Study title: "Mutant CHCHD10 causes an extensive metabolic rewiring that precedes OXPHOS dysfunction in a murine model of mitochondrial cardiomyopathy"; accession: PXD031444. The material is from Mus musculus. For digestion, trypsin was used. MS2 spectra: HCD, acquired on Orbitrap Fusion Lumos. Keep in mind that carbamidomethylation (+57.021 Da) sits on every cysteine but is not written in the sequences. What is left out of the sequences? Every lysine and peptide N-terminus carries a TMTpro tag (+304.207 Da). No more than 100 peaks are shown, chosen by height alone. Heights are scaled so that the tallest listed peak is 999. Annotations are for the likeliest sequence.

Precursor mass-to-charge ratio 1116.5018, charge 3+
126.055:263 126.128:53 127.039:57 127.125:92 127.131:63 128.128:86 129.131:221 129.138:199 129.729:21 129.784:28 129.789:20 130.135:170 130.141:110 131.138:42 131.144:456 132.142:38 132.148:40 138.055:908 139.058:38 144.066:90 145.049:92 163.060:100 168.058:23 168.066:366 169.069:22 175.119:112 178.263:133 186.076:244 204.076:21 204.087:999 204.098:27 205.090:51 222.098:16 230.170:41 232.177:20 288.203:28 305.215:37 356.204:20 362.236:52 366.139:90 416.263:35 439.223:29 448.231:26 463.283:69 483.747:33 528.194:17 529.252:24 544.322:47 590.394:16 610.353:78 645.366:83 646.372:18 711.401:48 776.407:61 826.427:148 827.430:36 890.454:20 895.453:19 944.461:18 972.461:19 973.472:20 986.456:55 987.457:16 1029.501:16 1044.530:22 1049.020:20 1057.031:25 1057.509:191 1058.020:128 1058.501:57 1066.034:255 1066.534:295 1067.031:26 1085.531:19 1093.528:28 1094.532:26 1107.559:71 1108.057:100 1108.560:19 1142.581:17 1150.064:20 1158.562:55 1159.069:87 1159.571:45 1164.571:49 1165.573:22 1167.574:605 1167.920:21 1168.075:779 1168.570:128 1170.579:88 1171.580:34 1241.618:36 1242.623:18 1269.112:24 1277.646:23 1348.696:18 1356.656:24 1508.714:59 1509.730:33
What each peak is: {"175.119": "y1 +R", "288.203": "y2 +I", "416.263": "y3 +Q", "544.322": "y4 +Q", "645.366": "y5 +T", "776.407": "y6 +M", "890.454": "y7 +N", "362.236": "b1 +G", "463.283": "b2 +T", "610.353": "b3 +F", "711.401": "b4 +T", "826.427": "b5 +D", "986.456": "b6 +C", "1170.579": "b8 +AL", "1241.618": "b9 +A", "944.461": "y8-NH3", "1142.581": "a8", "138.055": "ox HexNAc fragment", "144.066": "ox HexNAc fragment", "168.066": "ox HexNAc-2H2O", "186.076": "ox HexNAc-H2O", "204.087": "ox HexNAc", "366.139": "ox HexHexNAc", "528.194": "ox Hex2HexNAc", "1066.034": "Y0++", "1167.574": "Y1++", "1269.112": "Y2++", "305.215": "tag ion", "126.128": "reporter ion", "127.125": "reporter ion", "127.131": "reporter ion", "128.128": "reporter ion", "129.131": "reporter ion", "129.138": "reporter ion", "130.135": "reporter ion", "130.141": "reporter ion", "131.138": "reporter ion", "131.144": "reporter ion", "132.142": "reporter ion", "132.148": "reporter ion", "139.058": "ox HexNAc fragment M+1", "169.069": "ox HexNAc-2H2O M+1", "205.090": "ox HexNAc M+1", "646.372": "y5 M+1", "827.430": "b5 M+1", "987.457": "b6 M+1", "1066.534": "Y0++ M+1", "1067.031": "Y0++ M+2", "1168.075": "Y1++ M+1", "1168.570": "Y1++ M+2", "1171.580": "b8 M+1", "1242.623": "b9 M+1"}
Best candidate: GTFTDCALAN[Glycan:HexNAc2Hex5]MTQQIR
Conf.: probable, 90%
Other candidates: -
Modifications: an N-glycan of composition HexNAc2Hex5 on N10 | Elemental formula: C129[13C]7H224N26[15N]2O64S2 | Theoretical neutral mass: 3346.4751 Da | Error: +2.5 ppm | Intensity explained: 77% | Bond coverage: 14 of 15 | Protein's organism: Mus musculus | Precursor neutral mass: 3346.484 Da | Residues whose order the peaks leave open: A7-L8